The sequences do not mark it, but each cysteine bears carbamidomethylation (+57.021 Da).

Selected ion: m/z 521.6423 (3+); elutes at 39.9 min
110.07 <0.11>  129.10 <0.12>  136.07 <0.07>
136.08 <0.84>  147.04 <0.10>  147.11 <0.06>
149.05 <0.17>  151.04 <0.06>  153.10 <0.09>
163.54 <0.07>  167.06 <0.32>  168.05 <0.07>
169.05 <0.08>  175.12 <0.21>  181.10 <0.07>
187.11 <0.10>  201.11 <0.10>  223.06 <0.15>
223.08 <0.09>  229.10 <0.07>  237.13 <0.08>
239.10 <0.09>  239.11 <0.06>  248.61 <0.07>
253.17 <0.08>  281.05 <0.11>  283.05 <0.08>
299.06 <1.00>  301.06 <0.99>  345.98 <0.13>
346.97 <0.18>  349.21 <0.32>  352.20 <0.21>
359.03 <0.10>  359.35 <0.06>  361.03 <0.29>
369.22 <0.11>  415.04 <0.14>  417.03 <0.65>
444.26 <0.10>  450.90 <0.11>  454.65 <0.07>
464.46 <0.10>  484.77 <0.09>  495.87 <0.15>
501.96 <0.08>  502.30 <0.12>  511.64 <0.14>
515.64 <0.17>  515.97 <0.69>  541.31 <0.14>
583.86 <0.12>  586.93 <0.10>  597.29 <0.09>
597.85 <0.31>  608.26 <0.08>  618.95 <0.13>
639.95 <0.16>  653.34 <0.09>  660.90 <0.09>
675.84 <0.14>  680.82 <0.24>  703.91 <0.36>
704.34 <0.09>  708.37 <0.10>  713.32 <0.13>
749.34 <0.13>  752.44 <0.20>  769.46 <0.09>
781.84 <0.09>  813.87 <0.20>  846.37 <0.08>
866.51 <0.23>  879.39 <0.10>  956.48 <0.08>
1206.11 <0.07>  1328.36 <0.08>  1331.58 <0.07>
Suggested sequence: RSSLPRPSSILPPR
Posterior probability: 99%
Other candidates: none close
Modifications: none
Precursor mass error: -0.1 ppm
Intensity explained: 25%
From protein: Microtubule-associated protein 2 (MAP2, P11137)
Organism: Homo sapiens
Peak labels: 515.97 -> parent-NH3+++ | 703.91 -> y13++ | 349.21 -> b6++ | 597.85 -> b11++ | 866.51 -> y8+ | 175.12 -> y1+ | 352.20 -> y3-NH3+ | 752.44 -> y7-NH3+ | 515.64 -> parent-H2O+++ | 541.31 -> b5+ | 369.22 -> y3+ | 444.26 -> b4+ | 484.77 -> b9++ | 769.46 -> y7+

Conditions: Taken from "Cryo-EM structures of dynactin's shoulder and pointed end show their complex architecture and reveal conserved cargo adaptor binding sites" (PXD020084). The sample under study is from Homo sapiens. Purified dynactin crosslinked with BS3, acetone precipitated, reduced, alkylated, Lys-C/trypsin digested; crosslinks enriched by SCX or peptide SEC fractionation; nanoLC on 50 cm EASY-Spray column, Orbitrap Fusion Lumos data-dependent acquisition. Recorded for this sample: run type: fraction series; material: purified dynactin complex from brain; treatment: BS3 crosslinking; dose: 1.5 mM BS3; time: 2 hours crosslinking at 4 °C; extract: strong cation exchange crosslink enrichment; fraction: SCX fractions 22-23. The sample was digested using trypsin. The experiment used Orbitrap Fusion Lumos as its mass spectrometer.